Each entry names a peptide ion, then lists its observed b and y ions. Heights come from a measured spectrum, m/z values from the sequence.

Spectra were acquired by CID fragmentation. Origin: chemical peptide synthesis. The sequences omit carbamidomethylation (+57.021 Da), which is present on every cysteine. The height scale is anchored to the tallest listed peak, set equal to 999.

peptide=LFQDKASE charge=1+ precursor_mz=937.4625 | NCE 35
> m/z 389.218 intensidad 100 b3+
> m/z 434.225 intensidad 90 y4+
> m/z 504.245 intensidad 230 b4+
> m/z 549.251 intensidad 130 y5+
> m/z 632.340 intensidad 300 b5+
> m/z 677.310 intensidad 80 y6+
> m/z 703.377 intensidad 999 b6+
> m/z 790.409 intensidad 490 b7+
> m/z 824.378 intensidad 40 y7+

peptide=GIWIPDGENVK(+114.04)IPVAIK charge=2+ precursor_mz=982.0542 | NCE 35
> m/z 331.234 intensidad 40 y3+
> m/z 357.192 intensidad 260 b3+
> m/z 470.276 intensidad 120 b4+
> m/z 527.355 intensidad 440 y5+
> m/z 567.329 intensidad 10 b5+
> m/z 612.869 intensidad 10 y10++
> m/z 640.439 intensidad 100 y6+
> m/z 641.380 intensidad 60 y11++
> m/z 682.356 intensidad 10 b6+
> m/z 739.377 intensidad 30 b7+
> m/z 747.420 intensidad 549 y13++
> m/z 803.962 intensidad 340 y14++
> m/z 852.459 intensidad 30 b15++
> m/z 868.420 intensidad 40 b8+
> m/z 882.577 intensidad 130 y7+
> m/z 897.001 intensidad 90 y15++
> m/z 953.543 intensidad 20 y16++
> m/z 1081.531 intensidad 70 b10+
> m/z 1095.688 intensidad 70 y9+
> m/z 1224.731 intensidad 10 y10+
> m/z 1281.753 intensidad 100 y11+
> m/z 1323.669 intensidad 50 b11+
> m/z 1396.779 intensidad 30 y12+
> m/z 1436.753 intensidad 260 b12+
> m/z 1493.832 intensidad 999 y13+
> m/z 1606.916 intensidad 20 y14+
> m/z 1632.874 intensidad 40 b14+
> m/z 1703.911 intensidad 10 b15+

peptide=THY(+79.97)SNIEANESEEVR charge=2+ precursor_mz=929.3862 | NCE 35
> m/z 274.187 intensidad 50 y2+
> m/z 403.230 intensidad 70 y3+
> m/z 467.217 intensidad 10 y8++
> m/z 482.144 intensidad 210 b3+
> m/z 498.695 intensidad 30 b8++
> m/z 569.176 intensidad 140 b4+
> m/z 588.281 intensidad 50 y10++
> m/z 619.305 intensidad 290 y5+
> m/z 620.238 intensidad 50 b10++
> m/z 645.302 intensidad 50 y11++
> m/z 683.219 intensidad 210 b5+
> m/z 688.818 intensidad 50 y12++
> m/z 728.275 intensidad 30 b12++
> m/z 748.347 intensidad 190 y6+
> m/z 792.796 intensidad 60 b13++
> m/z 796.303 intensidad 480 b6+
> m/z 810.333 intensidad 80 y13++
> m/z 842.330 intensidad 140 b14++
> m/z 862.390 intensidad 649 y7+
> m/z 878.862 intensidad 370 y14++
> m/z 933.427 intensidad 10 y8+
> m/z 996.382 intensidad 180 b8+
> m/z 1062.470 intensidad 999 y9+
> m/z 1110.425 intensidad 100 b9+
> m/z 1175.554 intensidad 170 y10+
> m/z 1239.468 intensidad 200 b10+
> m/z 1289.597 intensidad 180 y11+
> m/z 1326.500 intensidad 10 b11+
> m/z 1376.629 intensidad 410 y12+
> m/z 1455.542 intensidad 100 b12+
> m/z 1584.585 intensidad 90 b13+
> m/z 1619.658 intensidad 460 y13+
> m/z 1683.653 intensidad 120 b14+

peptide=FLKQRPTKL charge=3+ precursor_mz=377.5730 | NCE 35
> m/z 132.102 intensidad 64 y1+
> m/z 261.160 intensidad 128 b2+
> m/z 307.703 intensidad 13 y5++
> m/z 337.211 intensidad 90 b5++
> m/z 361.245 intensidad 77 y3+
> m/z 371.732 intensidad 743 y6++
> m/z 435.780 intensidad 999 y7++
> m/z 436.261 intensidad 474 b7++
> m/z 458.297 intensidad 51 y4+
> m/z 492.322 intensidad 384 y8++
> m/z 500.309 intensidad 525 b8++
> m/z 742.457 intensidad 26 y6+

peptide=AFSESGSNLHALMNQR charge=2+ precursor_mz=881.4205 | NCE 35
> m/z 303.178 intensidad 30 y2+
> m/z 306.145 intensidad 10 b3+
> m/z 417.220 intensidad 190 y3+
> m/z 435.187 intensidad 20 b4+
> m/z 522.219 intensidad 20 b5+
> m/z 548.261 intensidad 460 y4+
> m/z 579.241 intensidad 10 b6+
> m/z 592.304 intensidad 30 y10++
> m/z 620.814 intensidad 80 y11++
> m/z 661.345 intensidad 619 y5+
> m/z 664.330 intensidad 280 y12++
> m/z 666.273 intensidad 20 b7+
> m/z 728.852 intensidad 110 y13++
> m/z 730.335 intensidad 30 b14++
> m/z 732.382 intensidad 999 y6+
> m/z 772.368 intensidad 470 y14++
> m/z 780.316 intensidad 100 b8+
> m/z 794.365 intensidad 20 b15++
> m/z 845.902 intensidad 90 y15++
> m/z 869.441 intensidad 859 y7+
> m/z 893.400 intensidad 100 b9+
> m/z 982.525 intensidad 310 y8+
> m/z 1030.459 intensidad 549 b10+
> m/z 1096.568 intensidad 210 y9+
> m/z 1101.496 intensidad 490 b11+
> m/z 1183.600 intensidad 140 y10+
> m/z 1214.580 intensidad 470 b12+
> m/z 1240.621 intensidad 260 y11+
> m/z 1327.654 intensidad 230 y12+
> m/z 1345.620 intensidad 250 b13+
> m/z 1456.696 intensidad 30 y13+
> m/z 1459.663 intensidad 80 b14+
> m/z 1543.728 intensidad 50 y14+
> m/z 1587.722 intensidad 70 b15+